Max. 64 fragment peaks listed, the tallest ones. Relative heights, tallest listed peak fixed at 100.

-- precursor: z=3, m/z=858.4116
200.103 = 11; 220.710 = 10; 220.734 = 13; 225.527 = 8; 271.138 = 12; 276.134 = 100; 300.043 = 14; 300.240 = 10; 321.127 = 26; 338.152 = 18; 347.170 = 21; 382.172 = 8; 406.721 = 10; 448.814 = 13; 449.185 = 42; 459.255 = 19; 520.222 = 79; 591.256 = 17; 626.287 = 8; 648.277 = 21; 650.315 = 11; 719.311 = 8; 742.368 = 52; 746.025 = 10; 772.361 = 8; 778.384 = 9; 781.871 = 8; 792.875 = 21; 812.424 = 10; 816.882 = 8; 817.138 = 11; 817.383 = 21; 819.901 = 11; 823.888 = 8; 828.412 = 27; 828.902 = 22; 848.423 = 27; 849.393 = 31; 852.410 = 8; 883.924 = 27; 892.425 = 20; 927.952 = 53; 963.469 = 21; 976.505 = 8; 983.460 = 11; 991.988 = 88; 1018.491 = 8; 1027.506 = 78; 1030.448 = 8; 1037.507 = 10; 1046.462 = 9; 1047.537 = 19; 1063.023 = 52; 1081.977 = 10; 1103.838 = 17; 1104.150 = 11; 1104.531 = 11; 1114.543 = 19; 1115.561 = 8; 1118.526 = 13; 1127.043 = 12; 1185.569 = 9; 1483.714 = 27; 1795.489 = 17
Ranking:
- [+42.0106]-MFQAAGAAQATPSHDAKGGGSSTVQR 0.99
PTMs: acetylation on the N-terminus | Precursor mass error: +1.6 ppm | Cleavages seen: 14 of 25 | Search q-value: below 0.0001 | Source protein: LIM domain-containing protein 2 (LIMD2, Q9BT23) | Position in protein: 1-26 | Organism: Homo sapiens | Order taken from the database: M1-F2, P12-S13, H14-D15, G18-R26
Explained peaks: y9 at 848.423 | y10 at 976.505 | y11 at 1047.537 | y13²⁺ at 650.315 | y15 at 1483.714 | y15²⁺ at 742.368 | y16²⁺ at 792.875 | y17²⁺ at 828.412 | y18²⁺ at 892.425 | y19²⁺ at 927.952 | y20²⁺ at 963.469 | y21²⁺ at 991.988 | y22²⁺ at 1027.506 | y23²⁺ at 1063.023 | y24²⁺ at 1127.043 | b2 at 321.127 | b3 at 449.185 | b4 at 520.222 | b5 at 591.256 | b6 at 648.277 | b7 at 719.311 | y17-NH3²⁺ at 819.901 | y18-NH3²⁺ at 883.924 | y22-H2O²⁺ at 1018.491 | y24-NH3²⁺ at 1118.526 | b21-H2O²⁺ at 983.460 | precursor-H2O³⁺ at 852.410 | internal QA at 200.103 | internal QAA at 271.138 | internal FQ at 276.134 | internal FQA at 347.170

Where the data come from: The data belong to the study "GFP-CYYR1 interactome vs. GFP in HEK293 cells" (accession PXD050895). Biological source: Homo sapiens. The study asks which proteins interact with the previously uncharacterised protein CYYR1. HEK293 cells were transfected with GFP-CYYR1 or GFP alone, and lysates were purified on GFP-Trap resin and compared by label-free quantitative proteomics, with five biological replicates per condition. Experimental condition: strain: HEK293; material: cell lysate; extract: GFP-Trap affinity pull-down. Digest: trypsin. MS instrument: Q Exactive HF-X | fragmentation: HCD.